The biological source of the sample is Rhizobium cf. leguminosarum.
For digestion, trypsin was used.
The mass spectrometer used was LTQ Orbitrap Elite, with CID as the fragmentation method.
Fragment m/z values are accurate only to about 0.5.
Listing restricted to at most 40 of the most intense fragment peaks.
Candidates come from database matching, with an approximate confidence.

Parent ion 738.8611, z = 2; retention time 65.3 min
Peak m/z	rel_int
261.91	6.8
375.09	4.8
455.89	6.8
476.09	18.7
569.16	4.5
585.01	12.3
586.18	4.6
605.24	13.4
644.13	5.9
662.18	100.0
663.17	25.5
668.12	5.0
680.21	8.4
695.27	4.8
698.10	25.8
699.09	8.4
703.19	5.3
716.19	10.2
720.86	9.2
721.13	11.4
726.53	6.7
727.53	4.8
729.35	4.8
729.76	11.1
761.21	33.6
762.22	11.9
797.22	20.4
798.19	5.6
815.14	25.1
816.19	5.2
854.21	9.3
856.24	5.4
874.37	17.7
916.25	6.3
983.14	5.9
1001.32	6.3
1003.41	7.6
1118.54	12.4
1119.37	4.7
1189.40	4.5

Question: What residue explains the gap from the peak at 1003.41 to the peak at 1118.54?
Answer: The interval measures 115.13 and matches aspartate (D), residue mass 115.03.

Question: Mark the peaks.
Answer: 261.91 is y2, 375.09 is y3, 476.09 is y4, 605.24 is y5, 662.18 is y6, 761.21 is y7, 874.37 is y8, 1003.41 is y9, 1118.54 is y10, 1189.40 is y11, 716.19 is b7, 815.14 is b8, 1001.32 is b10, 644.13 is y6-H2O, 585.01 is b6-H2O, 698.10 is b7-H2O, 797.22 is b8-H2O, 854.21 is b9-H2O, 729.76 is prec-H2O++, 586.18 is b6-H2O isotope, 663.17 is y6 isotope, 699.09 is b7-H2O isotope, 762.22 is y7 isotope, 798.19 is b8-H2O isotope, 816.19 is b8 isotope, 1119.37 is y10 isotope

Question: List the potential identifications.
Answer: ESAADELVGETLSR (confident, 99%)

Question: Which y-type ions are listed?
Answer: y2, y3, y4, y5, y6, y7, y8, y9, y10 and y11.

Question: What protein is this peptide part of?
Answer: SDR family oxidoreductase (HLI17_18985, A0A7Y2R6U2, Rhizobium laguerreae), residues 69 to 82.

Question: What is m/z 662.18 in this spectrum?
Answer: m/z 662.18, ion y6, the last 6 residues (GETLSR), charge 1+.